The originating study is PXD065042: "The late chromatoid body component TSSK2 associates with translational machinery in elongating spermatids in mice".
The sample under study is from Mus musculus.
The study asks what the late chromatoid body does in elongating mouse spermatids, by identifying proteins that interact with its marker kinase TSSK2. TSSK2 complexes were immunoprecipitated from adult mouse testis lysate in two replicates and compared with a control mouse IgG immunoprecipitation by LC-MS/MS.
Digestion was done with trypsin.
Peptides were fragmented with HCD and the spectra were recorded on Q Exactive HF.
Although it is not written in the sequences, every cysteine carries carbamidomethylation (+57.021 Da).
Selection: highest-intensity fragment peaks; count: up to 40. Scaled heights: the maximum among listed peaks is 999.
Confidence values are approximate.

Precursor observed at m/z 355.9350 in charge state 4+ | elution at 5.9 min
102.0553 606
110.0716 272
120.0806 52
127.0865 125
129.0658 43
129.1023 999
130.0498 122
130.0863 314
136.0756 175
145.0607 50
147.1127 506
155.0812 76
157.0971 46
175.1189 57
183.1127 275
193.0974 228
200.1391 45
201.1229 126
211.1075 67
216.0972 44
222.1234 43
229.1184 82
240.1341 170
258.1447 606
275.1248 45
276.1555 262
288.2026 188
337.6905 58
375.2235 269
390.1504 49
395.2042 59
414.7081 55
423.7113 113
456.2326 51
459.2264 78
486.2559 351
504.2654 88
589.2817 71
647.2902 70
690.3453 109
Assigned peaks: 147.1127 is y1; 276.1555 is y2; 375.2235 is y3; 504.2654 is y4; 200.1391 is b2; 589.2817 is b5; 395.2042 is b7²⁺; 423.7113 is b8²⁺; 129.1023 is y1-H2O; 130.0863 is y1-NH3; 258.1447 is y2-H2O; 486.2559 is y4-H2O; 183.1127 is b2-NH3; 414.7081 is b8-H2O²⁺; 129.0658 is GA internal; 145.0607 is SG internal; 201.1229 is IS internal; 211.1075 is EV-H2O internal; 216.0972 is SGA internal; 229.1184 is EV internal; 275.1248 is HH internal; 390.1504 is DHH internal; 102.0553 is imm. E; 110.0716 is imm. H
Top candidate: AKDHHISGAEVEK (almost certain, 99%)
Modifications: none; Molecular formula: C60H97N19O21; Monoisotopic mass: 1419.7106 Da; Protein match: Testis-specific serine/threonine-protein kinase 2 (Tssk2, O54863); Organism: Mus musculus; Residues the ladder does not order: A1-K2, D3-H5, I6-S7